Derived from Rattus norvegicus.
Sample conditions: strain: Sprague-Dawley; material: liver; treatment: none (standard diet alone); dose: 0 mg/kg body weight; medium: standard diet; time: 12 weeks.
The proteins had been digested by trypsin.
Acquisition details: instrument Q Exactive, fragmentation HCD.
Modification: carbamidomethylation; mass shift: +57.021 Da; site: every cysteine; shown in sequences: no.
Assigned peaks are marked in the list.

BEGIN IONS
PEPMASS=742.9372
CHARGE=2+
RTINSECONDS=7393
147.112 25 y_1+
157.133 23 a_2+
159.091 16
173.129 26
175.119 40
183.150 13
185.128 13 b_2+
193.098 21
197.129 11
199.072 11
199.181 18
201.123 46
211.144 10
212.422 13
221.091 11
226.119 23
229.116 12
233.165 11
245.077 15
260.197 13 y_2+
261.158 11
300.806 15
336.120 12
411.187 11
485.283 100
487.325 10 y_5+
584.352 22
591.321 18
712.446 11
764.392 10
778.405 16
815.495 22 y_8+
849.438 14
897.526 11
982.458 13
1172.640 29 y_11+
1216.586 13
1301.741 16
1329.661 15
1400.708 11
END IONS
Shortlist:
#1 ALKDEISQLGGLLK - 90%
Mods: none; Molecular formula: C66H117N17O21; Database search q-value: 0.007; From protein: Golgin subfamily A member 4 (Golga4, Q5U4E6); Precursor neutral mass: 1483.860 Da; Order not shown by the fragments: A1-L2, D4-I6, S7-L9, G10-L12